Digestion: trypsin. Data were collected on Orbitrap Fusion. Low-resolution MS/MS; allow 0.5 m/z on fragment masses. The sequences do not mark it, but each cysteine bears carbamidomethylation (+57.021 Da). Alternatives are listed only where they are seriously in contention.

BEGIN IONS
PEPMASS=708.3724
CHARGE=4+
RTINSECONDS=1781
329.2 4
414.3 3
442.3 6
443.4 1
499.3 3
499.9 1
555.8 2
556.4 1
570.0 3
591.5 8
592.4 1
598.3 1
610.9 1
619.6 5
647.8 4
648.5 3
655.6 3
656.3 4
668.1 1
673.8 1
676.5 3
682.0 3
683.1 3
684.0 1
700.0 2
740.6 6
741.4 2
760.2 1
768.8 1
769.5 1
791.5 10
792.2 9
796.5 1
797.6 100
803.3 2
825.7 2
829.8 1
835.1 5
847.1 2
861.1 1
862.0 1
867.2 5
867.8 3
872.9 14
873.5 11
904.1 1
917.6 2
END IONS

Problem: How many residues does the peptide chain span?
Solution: 28 residues.

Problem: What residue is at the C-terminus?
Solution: Arginine, i.e. R.

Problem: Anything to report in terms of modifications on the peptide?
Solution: Negative.

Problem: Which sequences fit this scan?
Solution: TLNIPEDKLNVNGGAIALGHPVGASGCR
Confidence: 99%
Other contenders: none in contention

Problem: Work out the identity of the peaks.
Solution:
m/z 499.3: y10^2
m/z 591.5: y12^2
m/z 647.8: y13^2
m/z 740.6: y16^2
m/z 797.6: y17^2
m/z 872.9: y26^3
m/z 329.2: b3
m/z 442.3: b4
m/z 570.0: b10^2
m/z 619.6: b11^2
m/z 676.5: b12^2
m/z 825.7: b16^2
m/z 414.3: a4
m/z 791.5: y24-H2O^3 or y24-NH3^3
m/z 443.4: b4 isotope